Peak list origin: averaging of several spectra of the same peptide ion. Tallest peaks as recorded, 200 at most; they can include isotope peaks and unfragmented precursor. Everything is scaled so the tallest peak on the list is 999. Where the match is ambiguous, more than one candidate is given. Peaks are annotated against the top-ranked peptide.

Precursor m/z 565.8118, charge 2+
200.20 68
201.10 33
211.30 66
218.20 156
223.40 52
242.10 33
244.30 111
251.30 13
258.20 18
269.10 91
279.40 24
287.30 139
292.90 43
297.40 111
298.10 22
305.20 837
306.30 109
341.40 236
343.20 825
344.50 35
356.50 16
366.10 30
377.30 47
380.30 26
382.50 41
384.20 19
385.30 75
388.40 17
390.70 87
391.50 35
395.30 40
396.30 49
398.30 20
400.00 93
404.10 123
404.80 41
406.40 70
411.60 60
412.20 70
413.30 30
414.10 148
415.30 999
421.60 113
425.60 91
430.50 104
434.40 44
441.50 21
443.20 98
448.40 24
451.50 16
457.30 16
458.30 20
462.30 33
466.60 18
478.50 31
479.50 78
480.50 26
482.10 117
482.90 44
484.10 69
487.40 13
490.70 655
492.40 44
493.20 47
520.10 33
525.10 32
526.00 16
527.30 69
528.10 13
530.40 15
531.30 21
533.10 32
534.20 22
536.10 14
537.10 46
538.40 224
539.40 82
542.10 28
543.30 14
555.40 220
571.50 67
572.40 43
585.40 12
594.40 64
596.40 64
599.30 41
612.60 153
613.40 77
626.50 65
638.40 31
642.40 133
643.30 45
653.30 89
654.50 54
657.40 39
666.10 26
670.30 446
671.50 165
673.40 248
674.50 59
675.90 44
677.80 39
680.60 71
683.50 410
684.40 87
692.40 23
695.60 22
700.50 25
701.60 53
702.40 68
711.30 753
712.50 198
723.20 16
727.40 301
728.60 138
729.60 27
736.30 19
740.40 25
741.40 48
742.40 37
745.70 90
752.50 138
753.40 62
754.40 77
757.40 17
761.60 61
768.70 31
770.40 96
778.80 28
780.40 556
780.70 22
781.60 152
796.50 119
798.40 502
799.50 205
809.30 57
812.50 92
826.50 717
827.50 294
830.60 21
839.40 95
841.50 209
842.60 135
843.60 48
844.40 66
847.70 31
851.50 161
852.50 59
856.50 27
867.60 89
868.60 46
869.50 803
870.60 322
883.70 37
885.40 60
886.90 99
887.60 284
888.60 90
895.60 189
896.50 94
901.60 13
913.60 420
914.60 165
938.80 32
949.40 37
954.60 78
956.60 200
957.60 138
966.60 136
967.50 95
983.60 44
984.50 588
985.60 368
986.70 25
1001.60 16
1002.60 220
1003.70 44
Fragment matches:
y(2)-H2O	200.20
y(2)	218.20
y(3)	305.20
y(8)(2+)	415.30
a(6)	642.40
b(6)-NH3	653.30
b(6)	670.30
y(7)	673.40
y(7) iso1	674.50
b(7)	727.40
b(7) iso1	728.60
y(8)-NH3	812.50
b(8)	826.50
b(8) iso1	827.50
b(9)	913.60
b(9) iso1	914.60
b(10)-H2O	966.60
b(10)	984.50
b(10) iso1	985.60
Top candidate: DGERLVGVSAK
Assignment confidence: 99%
Mods: none | Calculated monoisotopic mass: 1129.6091 Da | Cleavages seen: 7 of 10 | Organism: Schizosaccharomyces pombe | Stretches of unproven order: D1-E3, L5-V6

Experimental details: Species sampled: Schizosaccharomyces pombe. Spectra were acquired by CID fragmentation. Expect fragment mass errors of up to 0.5 m/z.